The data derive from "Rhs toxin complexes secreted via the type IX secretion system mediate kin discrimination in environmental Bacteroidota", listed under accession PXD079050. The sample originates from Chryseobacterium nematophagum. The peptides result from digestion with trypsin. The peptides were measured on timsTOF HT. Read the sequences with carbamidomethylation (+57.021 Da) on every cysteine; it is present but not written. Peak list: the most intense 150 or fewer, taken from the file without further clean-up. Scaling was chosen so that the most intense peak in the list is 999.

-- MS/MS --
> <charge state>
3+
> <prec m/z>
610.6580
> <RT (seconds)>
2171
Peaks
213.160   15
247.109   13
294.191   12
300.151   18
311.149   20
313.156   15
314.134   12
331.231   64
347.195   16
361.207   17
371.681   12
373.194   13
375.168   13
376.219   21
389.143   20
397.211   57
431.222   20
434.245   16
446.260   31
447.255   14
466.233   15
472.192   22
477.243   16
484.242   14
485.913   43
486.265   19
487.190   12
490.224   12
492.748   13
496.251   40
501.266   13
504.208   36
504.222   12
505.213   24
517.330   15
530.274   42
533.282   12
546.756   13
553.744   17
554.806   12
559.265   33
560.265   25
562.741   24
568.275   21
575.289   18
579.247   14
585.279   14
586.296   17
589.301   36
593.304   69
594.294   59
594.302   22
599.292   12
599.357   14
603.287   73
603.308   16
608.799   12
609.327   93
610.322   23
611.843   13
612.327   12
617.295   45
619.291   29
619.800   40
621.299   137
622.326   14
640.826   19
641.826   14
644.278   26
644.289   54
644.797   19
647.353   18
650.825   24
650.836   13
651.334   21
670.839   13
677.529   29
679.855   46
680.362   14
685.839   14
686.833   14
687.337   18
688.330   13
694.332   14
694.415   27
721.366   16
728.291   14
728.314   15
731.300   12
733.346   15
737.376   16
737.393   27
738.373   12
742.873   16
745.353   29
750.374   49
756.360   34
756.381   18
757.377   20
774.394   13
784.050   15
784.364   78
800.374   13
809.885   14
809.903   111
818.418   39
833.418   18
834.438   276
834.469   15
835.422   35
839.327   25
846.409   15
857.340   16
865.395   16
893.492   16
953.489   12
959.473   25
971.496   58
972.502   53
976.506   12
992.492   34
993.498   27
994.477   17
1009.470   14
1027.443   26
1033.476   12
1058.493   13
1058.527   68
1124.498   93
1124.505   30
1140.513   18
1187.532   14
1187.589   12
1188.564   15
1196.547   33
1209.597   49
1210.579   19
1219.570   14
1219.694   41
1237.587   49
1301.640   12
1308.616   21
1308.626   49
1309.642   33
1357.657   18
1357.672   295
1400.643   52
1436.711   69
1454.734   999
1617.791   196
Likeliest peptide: VIYPGLESHPQYDLAK
ID confidence: high, 99%
Could also be: none close
Monoisotopic mass: 1828.9359 Da
Matched intensity: 48%
Residues whose order the peaks leave open: V1-I2, Q11-Y12, L14-K16
Labelled peaks:
ion	m/z
b2	213.160
y3	331.231
b3	376.219
internal-PGLE	397.211
y4	446.260
y8-H2O²⁺	477.243
internal-PGLES	484.242
internal-PQYD	504.208
internal-PQYD+i	505.213
y10-H2O²⁺	585.279
y10²⁺	594.294
internal-PQYDL	617.295
internal-PGLESH	621.299
y11²⁺	650.825
y12-NH3²⁺	670.839
internal-PQYDLA	688.330
y6	737.376
y6+i	738.373
b13²⁺	750.374
b15-H2O²⁺	833.418
y7	834.438
y8-H2O	953.489
y8	971.496
y8+i	972.502
y9	1058.527
y10	1187.589
y12	1357.672
y13-H2O	1436.711
y13	1454.734
y14	1617.791